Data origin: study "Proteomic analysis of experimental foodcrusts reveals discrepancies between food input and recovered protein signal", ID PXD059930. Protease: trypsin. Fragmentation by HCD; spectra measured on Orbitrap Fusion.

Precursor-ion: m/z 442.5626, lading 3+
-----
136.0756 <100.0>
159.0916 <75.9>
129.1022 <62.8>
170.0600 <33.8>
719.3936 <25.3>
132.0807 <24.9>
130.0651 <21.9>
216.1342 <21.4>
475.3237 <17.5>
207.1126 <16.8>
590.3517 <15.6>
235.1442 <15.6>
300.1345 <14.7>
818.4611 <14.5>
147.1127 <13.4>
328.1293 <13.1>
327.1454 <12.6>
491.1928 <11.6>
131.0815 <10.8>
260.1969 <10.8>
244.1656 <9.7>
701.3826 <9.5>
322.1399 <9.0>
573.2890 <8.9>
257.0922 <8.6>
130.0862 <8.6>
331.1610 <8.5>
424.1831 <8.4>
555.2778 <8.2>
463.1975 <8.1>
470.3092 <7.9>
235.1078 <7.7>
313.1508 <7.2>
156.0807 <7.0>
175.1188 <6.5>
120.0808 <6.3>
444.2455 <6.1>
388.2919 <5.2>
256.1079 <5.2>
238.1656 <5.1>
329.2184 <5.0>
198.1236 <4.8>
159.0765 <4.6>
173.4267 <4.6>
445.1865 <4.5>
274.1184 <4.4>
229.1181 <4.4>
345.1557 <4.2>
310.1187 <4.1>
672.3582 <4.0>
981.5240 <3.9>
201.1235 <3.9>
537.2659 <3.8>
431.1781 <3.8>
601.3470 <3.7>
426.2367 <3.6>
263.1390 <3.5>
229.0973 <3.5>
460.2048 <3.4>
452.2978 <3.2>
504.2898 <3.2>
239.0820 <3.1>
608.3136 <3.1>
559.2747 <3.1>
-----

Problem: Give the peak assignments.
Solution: 147.1127 (y1), 260.1969 (y2), 388.2919 (y3), 475.3237 (y4), 238.1656 (y4++), 590.3517 (y5), 719.3936 (y6), 818.4611 (y7), 981.5240 (y8), 274.1184 (b2), 345.1557 (b3), 129.1022 (y1-H2O), 130.0862 (y1-NH3), 701.3826 (y6-H2O), 256.1079 (b2-H2O), 327.1454 (b3-H2O), 131.0815 (int(SA-CO)), 159.0765 (int(SA)), 198.1236 (int(SK-H2O)), 201.1235 (int(VE-CO)), 207.1126 (int(AY-CO)), 216.1342 (int(SK)), 229.1181 (int(VE)), 235.1078 (int(AY)), 235.1442 (int(YV-CO)), 263.1390 (int(YV)), 313.1508 (int(DSK-H2O)), 322.1399 (int(SAY)), 329.2184 (int(SKI)), 331.1610 (int(DSK)), 431.1781 (int(VEDS)), 444.2455 (int(DSKI)), 460.2048 (int(EDSK)), 136.0756 (imm Y), 159.0916 (imm W)

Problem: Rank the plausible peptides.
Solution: WSAYVEDSKIK
How sure: 99%

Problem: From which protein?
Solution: Glutaredoxin-dependent peroxiredoxin (BVRB_5g123970, A0A0J8B8Y7, Beta vulgaris), residues 166 to 176.